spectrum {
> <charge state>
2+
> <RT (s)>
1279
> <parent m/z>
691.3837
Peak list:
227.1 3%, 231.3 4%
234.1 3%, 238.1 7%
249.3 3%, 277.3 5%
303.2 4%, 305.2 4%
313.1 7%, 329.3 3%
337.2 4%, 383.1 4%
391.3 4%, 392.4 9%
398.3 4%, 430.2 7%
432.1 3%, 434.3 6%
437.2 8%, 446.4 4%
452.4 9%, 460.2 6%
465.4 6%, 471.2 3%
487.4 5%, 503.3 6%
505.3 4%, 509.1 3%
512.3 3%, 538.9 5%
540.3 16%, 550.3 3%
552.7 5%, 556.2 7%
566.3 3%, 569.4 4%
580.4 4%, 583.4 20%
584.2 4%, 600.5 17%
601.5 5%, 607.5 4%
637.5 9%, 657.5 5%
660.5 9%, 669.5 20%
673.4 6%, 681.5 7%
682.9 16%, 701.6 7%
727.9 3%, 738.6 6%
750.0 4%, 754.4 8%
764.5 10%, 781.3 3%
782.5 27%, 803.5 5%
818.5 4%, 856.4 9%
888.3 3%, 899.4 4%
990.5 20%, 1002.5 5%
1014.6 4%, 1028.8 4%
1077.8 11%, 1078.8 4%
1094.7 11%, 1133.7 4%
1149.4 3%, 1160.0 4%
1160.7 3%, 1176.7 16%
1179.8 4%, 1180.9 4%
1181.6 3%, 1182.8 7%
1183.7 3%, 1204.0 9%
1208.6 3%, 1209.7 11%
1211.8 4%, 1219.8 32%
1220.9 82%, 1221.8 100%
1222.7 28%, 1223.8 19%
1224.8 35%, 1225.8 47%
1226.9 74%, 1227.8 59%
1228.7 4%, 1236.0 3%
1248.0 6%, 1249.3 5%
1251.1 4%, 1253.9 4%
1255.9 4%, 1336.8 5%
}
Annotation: 392.4 b1+, 446.4 y4+, 465.4 a2+, 503.3 y5+, 580.4 b3+, 583.4 y6-NH3+, 584.2 y6-NH3+ iso1, 600.5 y6+, 601.5 y6+ iso1, 681.5 b4+, 764.5 b5-H2O+, 782.5 b5+, 990.5 y10+, 1094.7 b9+, 1179.8 a10+
Sequence: [+304.2071]-STSTTPGTGLR (fairly confident, 90%)
Modifications: a TMTpro tag on the N-terminus | Calculated mass: 1380.7533 Da | Explained intensity: 15% | Cleavages seen: 7 of 10 | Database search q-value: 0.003 | Protein's organism: Homo sapiens | Residues the ladder does not order: T2-S3, T8-G9, L10-R11

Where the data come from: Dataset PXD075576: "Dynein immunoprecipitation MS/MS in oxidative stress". The sample was sourced from Homo sapiens. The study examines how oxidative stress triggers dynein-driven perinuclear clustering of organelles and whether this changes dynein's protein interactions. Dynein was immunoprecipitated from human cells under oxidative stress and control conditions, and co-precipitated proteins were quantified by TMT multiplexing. Proteins were digested with trypsin. Which instrument and fragmentation? Orbitrap Eclipse and HCD. Expect fragment mass errors of up to 0.5 m/z.